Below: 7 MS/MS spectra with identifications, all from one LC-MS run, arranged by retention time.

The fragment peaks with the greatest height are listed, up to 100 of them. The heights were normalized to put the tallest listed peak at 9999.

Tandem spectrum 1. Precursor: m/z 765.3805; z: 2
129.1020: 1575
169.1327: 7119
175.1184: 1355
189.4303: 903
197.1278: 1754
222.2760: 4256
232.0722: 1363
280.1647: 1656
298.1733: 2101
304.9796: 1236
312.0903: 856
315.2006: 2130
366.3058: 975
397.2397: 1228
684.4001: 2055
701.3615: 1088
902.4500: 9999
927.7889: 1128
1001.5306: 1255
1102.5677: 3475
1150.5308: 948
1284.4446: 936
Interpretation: AC(cam)PVTVPSSQSTPAK
Estimated confidence: 90%
Monoisotopic mass: 1528.7555 Da
Organism: Mus musculus
Labelled peaks:
* 315.2006 = y3
* 902.4500 = y9
* 1001.5306 = y10
* 1102.5677 = y11
* 232.0722 = b2
* 129.1020 = y1-H2O
* 298.1733 = y3-NH3
* 169.1327 = int. PV-CO
* 197.1278 = int. PV
* 397.2397 = int. PVTV

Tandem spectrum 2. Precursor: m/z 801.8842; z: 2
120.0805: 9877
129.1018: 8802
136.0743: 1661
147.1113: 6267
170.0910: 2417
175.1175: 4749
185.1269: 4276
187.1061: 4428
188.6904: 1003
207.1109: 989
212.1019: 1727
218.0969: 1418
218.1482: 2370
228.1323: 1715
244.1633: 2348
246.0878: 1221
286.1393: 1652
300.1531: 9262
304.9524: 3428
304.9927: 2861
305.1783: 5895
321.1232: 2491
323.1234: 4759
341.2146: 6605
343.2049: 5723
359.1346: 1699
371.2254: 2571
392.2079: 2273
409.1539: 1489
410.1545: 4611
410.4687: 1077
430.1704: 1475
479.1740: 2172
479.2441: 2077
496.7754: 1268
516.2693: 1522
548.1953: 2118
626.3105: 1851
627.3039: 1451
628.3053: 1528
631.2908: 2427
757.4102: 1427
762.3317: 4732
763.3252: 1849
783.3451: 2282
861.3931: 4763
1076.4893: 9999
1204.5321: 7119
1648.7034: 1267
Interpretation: LADVQSQVMC(cam)QPAR
Estimated confidence: 99%
Monoisotopic mass: 1601.7654 Da
Labelled peaks:
* 175.1175 = y1
* 343.2049 = y3
* 631.2908 = y5
* 762.3317 = y6
* 861.3931 = y7
* 1076.4893 = y9
* 185.1269 = b2
* 300.1531 = b3
* 286.1393 = int. ADV

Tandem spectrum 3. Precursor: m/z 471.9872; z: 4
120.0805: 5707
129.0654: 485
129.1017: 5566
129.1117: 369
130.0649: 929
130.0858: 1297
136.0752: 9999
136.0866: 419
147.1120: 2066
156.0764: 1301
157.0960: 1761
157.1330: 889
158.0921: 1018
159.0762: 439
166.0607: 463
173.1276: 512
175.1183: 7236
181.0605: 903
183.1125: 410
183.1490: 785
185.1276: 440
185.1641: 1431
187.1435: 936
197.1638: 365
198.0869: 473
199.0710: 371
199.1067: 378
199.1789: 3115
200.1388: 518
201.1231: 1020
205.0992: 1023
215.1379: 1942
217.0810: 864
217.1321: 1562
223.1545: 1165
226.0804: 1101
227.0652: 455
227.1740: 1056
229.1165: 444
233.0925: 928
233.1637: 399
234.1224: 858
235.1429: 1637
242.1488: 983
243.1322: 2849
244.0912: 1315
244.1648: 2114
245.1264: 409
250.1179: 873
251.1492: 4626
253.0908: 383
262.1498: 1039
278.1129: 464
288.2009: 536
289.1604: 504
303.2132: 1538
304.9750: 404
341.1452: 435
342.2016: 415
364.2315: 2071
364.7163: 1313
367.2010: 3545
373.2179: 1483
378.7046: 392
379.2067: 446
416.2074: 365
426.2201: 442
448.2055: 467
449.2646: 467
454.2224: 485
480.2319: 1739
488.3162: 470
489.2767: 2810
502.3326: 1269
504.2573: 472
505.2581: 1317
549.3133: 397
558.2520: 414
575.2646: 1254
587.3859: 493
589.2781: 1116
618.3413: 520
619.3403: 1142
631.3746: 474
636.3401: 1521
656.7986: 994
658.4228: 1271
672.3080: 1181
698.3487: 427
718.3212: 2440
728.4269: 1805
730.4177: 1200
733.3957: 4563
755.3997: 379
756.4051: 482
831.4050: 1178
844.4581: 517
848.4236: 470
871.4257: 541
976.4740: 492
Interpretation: LHLQGQTMQDPFGEKR
Estimated confidence: 99%
Monoisotopic mass: 1883.9312 Da
Organism: Mus musculus
Labelled peaks:
* 175.1183 = y1
* 303.2132 = y2
* 489.2767 = y4
* 636.3401 = y5
* 733.3957 = y6
* 367.2010 = y6++
* 848.4236 = y7
* 976.4740 = y8
* 251.1492 = b2
* 364.2315 = b3
* 549.3133 = b5
* 158.0921 = y1-NH3
* 618.3413 = y5-H2O
* 831.4050 = y7-NH3
* 416.2074 = y7-NH3++
* 480.2319 = y8-NH3++
* 223.1545 = a2
* 341.1452 = int. QDP
* 379.2067 = int. HLQ
* 120.0805 = immonium F
* 129.1117 = immonium R

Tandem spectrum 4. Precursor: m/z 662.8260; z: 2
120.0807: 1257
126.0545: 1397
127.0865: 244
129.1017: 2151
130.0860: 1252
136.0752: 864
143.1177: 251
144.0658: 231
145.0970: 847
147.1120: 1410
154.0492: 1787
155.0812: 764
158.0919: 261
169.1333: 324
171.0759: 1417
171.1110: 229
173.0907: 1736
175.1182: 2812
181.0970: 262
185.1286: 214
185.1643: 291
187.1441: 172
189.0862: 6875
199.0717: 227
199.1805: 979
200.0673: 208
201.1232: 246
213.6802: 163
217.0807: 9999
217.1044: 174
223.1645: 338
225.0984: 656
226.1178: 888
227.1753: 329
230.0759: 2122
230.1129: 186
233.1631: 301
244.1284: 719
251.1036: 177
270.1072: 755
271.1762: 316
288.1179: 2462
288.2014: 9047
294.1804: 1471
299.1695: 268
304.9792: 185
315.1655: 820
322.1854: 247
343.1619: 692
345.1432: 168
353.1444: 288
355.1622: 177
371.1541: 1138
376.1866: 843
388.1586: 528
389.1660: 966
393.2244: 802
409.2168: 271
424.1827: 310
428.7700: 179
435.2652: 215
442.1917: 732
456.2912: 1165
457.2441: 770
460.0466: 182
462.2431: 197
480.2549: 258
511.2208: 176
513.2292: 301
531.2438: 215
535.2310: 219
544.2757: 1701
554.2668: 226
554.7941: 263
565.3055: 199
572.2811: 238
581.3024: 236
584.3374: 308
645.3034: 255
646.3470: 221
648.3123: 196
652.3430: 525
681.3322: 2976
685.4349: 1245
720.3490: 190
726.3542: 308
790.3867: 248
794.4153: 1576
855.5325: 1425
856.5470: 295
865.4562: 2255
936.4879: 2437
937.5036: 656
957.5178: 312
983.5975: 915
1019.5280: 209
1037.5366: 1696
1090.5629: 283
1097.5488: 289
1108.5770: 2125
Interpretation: SEATAAIHSYFK
Estimated confidence: 99%
Monoisotopic mass: 1323.6459 Da
Organism: Mus musculus
Labelled peaks:
* 147.1120 = y1
* 294.1804 = y2
* 457.2441 = y3
* 544.2757 = y4
* 681.3322 = y5
* 794.4153 = y6
* 865.4562 = y7
* 936.4879 = y8
* 1037.5366 = y9
* 1108.5770 = y10
* 554.7941 = y10++
* 217.0807 = b2
* 288.1179 = b3
* 389.1660 = b4
* 531.2438 = b6
* 129.1017 = y1-H2O
* 130.0860 = y1-NH3
* 1019.5280 = y9-H2O
* 1090.5629 = y10-H2O
* 199.0717 = b2-H2O
* 270.1072 = b3-H2O
* 371.1541 = b4-H2O
* 442.1917 = b5-H2O
* 513.2292 = b6-H2O
* 189.0862 = a2
* 145.0970 = int. AT-CO
* 155.0812 = int. AT-H2O
* 173.0907 = int. AT
* 185.1286 = int. AI
* 225.0984 = int. HS
* 226.1178 = int. ATA-H2O
* 244.1284 = int. ATA
* 251.1036 = int. SY
* 315.1655 = int. ATAA
* 322.1854 = int. AIH
* 388.1586 = int. HSY
* 393.2244 = int. AAIH
* 409.2168 = int. AIHS
* 535.2310 = int. HSYF
* 120.0807 = immonium F
* 136.0752 = immonium Y

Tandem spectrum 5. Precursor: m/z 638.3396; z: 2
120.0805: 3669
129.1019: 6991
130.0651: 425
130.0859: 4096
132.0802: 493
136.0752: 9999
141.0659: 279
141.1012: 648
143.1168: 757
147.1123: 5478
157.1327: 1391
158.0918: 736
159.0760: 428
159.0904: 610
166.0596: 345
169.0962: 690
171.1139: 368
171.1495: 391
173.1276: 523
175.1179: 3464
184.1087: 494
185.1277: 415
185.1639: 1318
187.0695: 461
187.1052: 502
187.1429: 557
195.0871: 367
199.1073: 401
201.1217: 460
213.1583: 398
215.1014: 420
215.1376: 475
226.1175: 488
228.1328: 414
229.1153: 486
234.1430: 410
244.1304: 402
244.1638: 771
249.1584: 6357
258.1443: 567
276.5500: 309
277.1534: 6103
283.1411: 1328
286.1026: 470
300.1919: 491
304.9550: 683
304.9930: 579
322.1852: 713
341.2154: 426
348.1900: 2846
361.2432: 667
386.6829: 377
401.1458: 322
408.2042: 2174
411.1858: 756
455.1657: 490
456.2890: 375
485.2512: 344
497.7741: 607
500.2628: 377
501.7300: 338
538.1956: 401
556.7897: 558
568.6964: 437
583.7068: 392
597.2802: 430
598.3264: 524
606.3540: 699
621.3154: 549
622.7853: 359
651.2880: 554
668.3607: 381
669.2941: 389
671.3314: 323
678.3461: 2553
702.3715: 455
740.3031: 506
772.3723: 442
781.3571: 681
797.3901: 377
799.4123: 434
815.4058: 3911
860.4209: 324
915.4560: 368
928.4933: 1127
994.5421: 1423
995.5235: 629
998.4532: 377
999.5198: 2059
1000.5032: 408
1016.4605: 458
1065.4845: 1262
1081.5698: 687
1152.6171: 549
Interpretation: YLAIHGMETIK
Estimated confidence: 99%
Monoisotopic mass: 1274.6693 Da
Labelled peaks:
* 147.1123 = y1
* 361.2432 = y3
* 621.3154 = y5
* 678.3461 = y6
* 815.4058 = y7
* 408.2042 = y7++
* 928.4933 = y8
* 999.5198 = y9
* 500.2628 = y9++
* 277.1534 = b2
* 348.1900 = b3
* 598.3264 = b5
* 915.4560 = b8
* 129.1019 = y1-H2O
* 130.0859 = y1-NH3
* 797.3901 = y7-H2O
* 249.1584 = a2
* 157.1327 = int. LA-CO
* 185.1277 = int. LA
* 187.1429 = int. TI-CO
* 195.0871 = int. HG
* 215.1376 = int. TI
* 322.1852 = int. AIH
* 455.1657 = int. HGME
* 136.0752 = immonium Y

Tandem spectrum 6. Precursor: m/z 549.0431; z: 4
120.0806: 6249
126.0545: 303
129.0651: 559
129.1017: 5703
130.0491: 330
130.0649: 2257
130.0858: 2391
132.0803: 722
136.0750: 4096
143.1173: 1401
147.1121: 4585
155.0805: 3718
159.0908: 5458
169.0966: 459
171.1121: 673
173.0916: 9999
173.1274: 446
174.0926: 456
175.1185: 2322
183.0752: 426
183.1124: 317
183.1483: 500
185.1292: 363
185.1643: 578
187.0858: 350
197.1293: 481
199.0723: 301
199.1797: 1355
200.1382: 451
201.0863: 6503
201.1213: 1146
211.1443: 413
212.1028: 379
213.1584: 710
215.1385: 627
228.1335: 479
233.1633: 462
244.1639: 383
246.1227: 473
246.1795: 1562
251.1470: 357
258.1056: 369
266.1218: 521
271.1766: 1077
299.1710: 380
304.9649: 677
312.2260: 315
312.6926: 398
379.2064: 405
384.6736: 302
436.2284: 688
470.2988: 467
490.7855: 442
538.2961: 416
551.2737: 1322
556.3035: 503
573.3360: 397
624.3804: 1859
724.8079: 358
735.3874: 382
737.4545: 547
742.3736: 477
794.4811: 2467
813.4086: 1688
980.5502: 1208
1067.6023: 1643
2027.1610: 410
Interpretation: AEAGGLKEQELSWGLHQIVK
Estimated confidence: 90%
Monoisotopic mass: 2192.1590 Da
Organism: Mus musculus
Labelled peaks:
* 147.1121 = y1
* 246.1795 = y2
* 244.1639 = y4++
* 624.3804 = y5
* 312.6926 = y5++
* 737.4545 = y6
* 794.4811 = y7
* 980.5502 = y8
* 490.7855 = y8++
* 1067.6023 = y9
* 201.0863 = b2
* 129.1017 = y1-H2O
* 130.0858 = y1-NH3
* 470.2988 = y4-NH3
* 183.0752 = b2-H2O
* 173.0916 = a2
* 129.0651 = int. AG
* 143.1173 = int. GL-CO
* 171.1121 = int. GL
* 173.1274 = int. LS-CO
* 183.1124 = int. LS-H2O
* 185.1643 = int. IV-CO
* 201.1213 = int. LS
* 213.1584 = int. IV
* 228.1335 = int. GGL
* 251.1470 = int. LH
* 258.1056 = int. EQ
* 266.1218 = int. HQ
* 299.1710 = int. AGGL
* 379.2064 = int. LHQ
* 436.2284 = int. GLHQ
* 159.0908 = immonium W
* 174.0926 = a2 iso1

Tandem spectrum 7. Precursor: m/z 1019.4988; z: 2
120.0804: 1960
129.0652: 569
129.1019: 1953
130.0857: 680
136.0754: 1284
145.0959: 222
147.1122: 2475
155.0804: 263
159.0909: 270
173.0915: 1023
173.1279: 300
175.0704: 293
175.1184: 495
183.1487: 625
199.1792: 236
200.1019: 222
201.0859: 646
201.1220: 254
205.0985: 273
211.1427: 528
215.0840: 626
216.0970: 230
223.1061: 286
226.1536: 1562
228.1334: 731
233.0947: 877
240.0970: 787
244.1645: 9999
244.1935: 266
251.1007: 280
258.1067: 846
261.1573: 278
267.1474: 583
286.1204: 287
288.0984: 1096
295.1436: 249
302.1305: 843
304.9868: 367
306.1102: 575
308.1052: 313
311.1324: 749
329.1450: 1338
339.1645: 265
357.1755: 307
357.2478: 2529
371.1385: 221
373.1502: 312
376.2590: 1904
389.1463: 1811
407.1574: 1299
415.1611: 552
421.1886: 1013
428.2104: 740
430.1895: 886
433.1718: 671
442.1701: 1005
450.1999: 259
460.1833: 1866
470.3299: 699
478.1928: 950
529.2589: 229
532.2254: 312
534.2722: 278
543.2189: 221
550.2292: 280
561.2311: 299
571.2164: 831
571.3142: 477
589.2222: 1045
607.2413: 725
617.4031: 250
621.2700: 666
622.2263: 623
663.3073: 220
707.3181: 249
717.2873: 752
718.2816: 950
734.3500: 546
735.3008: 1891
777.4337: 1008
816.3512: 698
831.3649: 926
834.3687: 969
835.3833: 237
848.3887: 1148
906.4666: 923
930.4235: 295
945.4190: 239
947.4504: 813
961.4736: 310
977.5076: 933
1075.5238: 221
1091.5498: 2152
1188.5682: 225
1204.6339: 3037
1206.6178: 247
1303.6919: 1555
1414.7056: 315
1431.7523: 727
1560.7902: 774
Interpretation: SSMTAEQVLNAEC(cam)FLLPK
Estimated confidence: 99%
Monoisotopic mass: 2036.9911 Da
Organism: Mus musculus
Labelled peaks:
* 147.1122 = y1
* 244.1645 = y2
* 357.2478 = y3
* 470.3299 = y4
* 617.4031 = y5
* 777.4337 = y6
* 906.4666 = y7
* 977.5076 = y8
* 1091.5498 = y9
* 1204.6339 = y10
* 1303.6919 = y11
* 1431.7523 = y12
* 1560.7902 = y13
* 175.0704 = b2
* 306.1102 = b3
* 407.1574 = b4
* 478.1928 = b5
* 607.2413 = b6
* 735.3008 = b7
* 834.3687 = b8
* 947.4504 = b9
* 129.1019 = y1-H2O
* 130.0857 = y1-NH3
* 226.1536 = y2-H2O
* 288.0984 = b3-H2O
* 389.1463 = b4-H2O
* 460.1833 = b5-H2O
* 589.2222 = b6-H2O
* 717.2873 = b7-H2O
* 718.2816 = b7-NH3
* 816.3512 = b8-H2O
* 930.4235 = b9-NH3
* 450.1999 = a5
* 145.0959 = int. TA-CO
* 155.0804 = int. TA-H2O
* 173.0915 = int. TA
* 183.1487 = int. LP-CO
* 201.0859 = int. AE
* 205.0985 = int. MT-CO
* 211.1427 = int. LP
* 215.0840 = int. MT-H2O
* 228.1334 = int. QV
* 233.0947 = int. MT
* 240.0970 = int. EQ-H2O
* 258.1067 = int. EQ
* 261.1573 = int. FL
* 302.1305 = int. TAE
* 308.1052 = int. C(cam)F
* 311.1324 = int. AEQ-H2O
* 329.1450 = int. AEQ
* 339.1645 = int. EQV-H2O
* 357.1755 = int. EQV
* 421.1886 = int. C(cam)FL
* 428.2104 = int. AEQV
* 430.1895 = int. TAEQ
* 433.1718 = int. MTAE
* 534.2722 = int. C(cam)FLL
* 550.2292 = int. EC(cam)FL
* 120.0804 = immonium F

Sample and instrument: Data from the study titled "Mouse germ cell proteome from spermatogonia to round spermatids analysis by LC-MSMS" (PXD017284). The material is from Mus musculus. Recorded for this sample: material: male germ cells; fraction: fraction 3. The peptides come from proteins digested with trypsin. These are HCD spectra acquired on Q Exactive HF.